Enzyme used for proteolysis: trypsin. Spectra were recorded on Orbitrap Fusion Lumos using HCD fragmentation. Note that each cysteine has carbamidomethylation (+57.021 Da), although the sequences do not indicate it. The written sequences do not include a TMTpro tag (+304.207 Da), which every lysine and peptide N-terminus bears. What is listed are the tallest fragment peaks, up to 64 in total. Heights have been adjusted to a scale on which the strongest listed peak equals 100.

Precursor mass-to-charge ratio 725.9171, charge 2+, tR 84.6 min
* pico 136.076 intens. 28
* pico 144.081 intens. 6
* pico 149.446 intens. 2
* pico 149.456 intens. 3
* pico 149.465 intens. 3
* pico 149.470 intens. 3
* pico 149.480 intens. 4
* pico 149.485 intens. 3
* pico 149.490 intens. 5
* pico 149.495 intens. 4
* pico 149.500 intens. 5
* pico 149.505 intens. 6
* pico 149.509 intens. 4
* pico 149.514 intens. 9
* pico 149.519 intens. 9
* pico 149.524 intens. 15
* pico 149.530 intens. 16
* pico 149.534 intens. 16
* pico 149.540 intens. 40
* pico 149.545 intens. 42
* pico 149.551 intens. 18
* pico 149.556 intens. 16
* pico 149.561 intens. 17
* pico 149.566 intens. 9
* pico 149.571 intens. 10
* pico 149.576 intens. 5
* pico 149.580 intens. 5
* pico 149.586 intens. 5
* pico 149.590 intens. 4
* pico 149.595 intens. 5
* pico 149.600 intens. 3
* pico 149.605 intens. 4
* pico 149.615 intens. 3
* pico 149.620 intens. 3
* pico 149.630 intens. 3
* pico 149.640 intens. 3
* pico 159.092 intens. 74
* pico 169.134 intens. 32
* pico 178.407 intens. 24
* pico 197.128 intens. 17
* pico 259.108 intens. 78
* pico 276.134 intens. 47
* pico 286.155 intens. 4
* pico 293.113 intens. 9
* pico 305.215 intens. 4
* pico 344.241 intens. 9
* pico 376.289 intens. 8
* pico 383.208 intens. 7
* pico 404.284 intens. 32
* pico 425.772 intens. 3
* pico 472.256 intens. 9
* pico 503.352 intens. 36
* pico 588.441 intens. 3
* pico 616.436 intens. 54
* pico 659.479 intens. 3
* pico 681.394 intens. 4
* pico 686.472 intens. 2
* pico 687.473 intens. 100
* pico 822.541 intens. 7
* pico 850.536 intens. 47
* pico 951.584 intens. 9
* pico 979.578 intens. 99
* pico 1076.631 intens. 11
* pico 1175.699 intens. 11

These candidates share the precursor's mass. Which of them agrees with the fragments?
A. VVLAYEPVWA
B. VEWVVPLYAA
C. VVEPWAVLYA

Answer: A
Counting the matched b and y ions gives 10 for A, 1 for B and 2 for C.

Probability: 99%
Ions assigned: 136.08 [imm. Y] | 159.09 [imm. W] | 169.13 [internal-PV-CO] | 197.13 [internal-PV] | 276.13 [y2] | 286.16 [internal-VW] | 293.11 [internal-YE] | 305.22 [tag ion] | 376.29 [a1] | 383.21 [internal-PVW] | 404.28 [b1] | 472.26 [y4] | 503.35 [b2] | 588.44 [a3] | 616.44 [b3] | 659.48 [a4] | 687.47 [b4] | 822.54 [a5] | 850.54 [b5] | 951.58 [a6] | 979.58 [b6] | 1076.63 [b7] | 1175.70 [b8]